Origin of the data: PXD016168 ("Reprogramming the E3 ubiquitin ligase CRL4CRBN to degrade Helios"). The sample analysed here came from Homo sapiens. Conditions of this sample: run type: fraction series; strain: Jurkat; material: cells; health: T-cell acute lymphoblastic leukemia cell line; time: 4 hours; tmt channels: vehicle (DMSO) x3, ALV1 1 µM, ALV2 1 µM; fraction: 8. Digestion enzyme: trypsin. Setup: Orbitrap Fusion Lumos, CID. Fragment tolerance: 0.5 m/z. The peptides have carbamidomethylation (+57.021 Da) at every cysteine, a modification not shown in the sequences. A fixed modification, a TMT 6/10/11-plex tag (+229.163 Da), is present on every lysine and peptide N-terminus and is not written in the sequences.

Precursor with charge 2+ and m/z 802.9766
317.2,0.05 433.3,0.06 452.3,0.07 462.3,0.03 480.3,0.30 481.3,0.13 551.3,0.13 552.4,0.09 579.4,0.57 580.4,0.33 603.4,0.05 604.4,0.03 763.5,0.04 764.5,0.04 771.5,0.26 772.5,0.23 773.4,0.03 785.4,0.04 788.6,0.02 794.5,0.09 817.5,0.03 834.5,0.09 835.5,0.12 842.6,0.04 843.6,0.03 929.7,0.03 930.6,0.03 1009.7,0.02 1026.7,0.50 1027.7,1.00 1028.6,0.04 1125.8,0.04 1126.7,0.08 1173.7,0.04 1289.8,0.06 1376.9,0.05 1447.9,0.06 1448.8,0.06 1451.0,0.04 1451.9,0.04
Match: SYVPSAPAGLGK
Conf.: firm, 99%
Not ruled out: none close
Formula: C68[13C]8H123N15[15N]2O20
Monoisotopic mass: 1603.9339 Da
Explained intensity: 49%
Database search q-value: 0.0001
Protein's organism: Homo sapiens
Stretches of unproven order: P7-A8, G9-L10, G11-K12
What each peak is: 433.3 (y2 +GK); 603.4 (y4 +GL); 771.5 (y6 +PA); 842.6 (y7 +A); 929.7 (y8 +S); 1026.7 (y9 +P); 1125.8 (y10 +V); 317.2 (b1 +S); 480.3 (b2 +Y); 579.4 (b3 +V); 763.5 (b5 +PS); 834.5 (b6 +A); 1009.7 (y9-NH3); 462.3 (b2-H2O); 817.5 (b6-NH3); 452.3 (a2); 551.3 (a3); 481.3 (b2 isotope)